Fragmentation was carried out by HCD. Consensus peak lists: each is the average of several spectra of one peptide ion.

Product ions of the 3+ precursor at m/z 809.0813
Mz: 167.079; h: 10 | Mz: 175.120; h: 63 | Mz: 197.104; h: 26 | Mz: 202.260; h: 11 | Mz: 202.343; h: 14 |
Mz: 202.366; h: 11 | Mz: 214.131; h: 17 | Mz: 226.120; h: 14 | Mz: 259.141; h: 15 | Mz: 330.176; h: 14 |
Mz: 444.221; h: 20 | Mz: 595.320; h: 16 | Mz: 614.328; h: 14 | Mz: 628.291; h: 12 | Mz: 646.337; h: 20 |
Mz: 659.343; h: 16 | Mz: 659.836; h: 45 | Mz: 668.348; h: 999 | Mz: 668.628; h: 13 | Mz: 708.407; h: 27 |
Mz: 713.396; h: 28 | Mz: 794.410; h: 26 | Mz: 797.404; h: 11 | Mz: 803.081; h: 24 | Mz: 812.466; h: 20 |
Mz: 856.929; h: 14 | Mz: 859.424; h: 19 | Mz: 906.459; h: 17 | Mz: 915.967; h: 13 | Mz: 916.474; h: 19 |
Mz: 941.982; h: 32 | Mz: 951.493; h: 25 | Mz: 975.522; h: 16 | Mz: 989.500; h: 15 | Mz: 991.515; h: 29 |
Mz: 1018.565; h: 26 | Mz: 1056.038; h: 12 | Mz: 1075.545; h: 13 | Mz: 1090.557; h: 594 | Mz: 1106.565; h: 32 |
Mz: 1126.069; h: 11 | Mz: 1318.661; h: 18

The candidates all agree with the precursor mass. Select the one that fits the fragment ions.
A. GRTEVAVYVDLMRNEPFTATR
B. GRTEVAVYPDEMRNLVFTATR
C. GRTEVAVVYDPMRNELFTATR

GRTEVAVVYDPMRNELFTATR, labeled C. b and y ions matched: 19 for A, 16 for B and 25 for C.

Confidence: 0.99
Explained peaks:
- y11²⁺, 668.35
- b10, 1090.56
- y1, 175.12
- b12²⁺, 659.84
- y19²⁺, 1106.57
- y16²⁺, 941.98
- y17²⁺, 991.52
- b7, 713.40
- y6, 708.41
- b2-NH3, 197.10
- y8, 951.49
- parent-H2O³⁺, 803.08
- b4, 444.22
- b8, 812.47
- b15²⁺, 859.42
- b16²⁺ isotope, 916.47
- b12, 1318.66
- b2, 214.13
- y15²⁺, 906.46
- y5, 595.32
- y11-H2O²⁺, 659.34
- b9, 975.52
- b17²⁺, 989.50
- y2-NH3, 259.14
- b6, 614.33
- y3-NH3, 330.18
- y14²⁺, 856.93
- b19²⁺, 1075.55
- b16²⁺, 915.97
- PMRNE internal, 628.29
- y18²⁺, 1056.04
- b20²⁺, 1126.07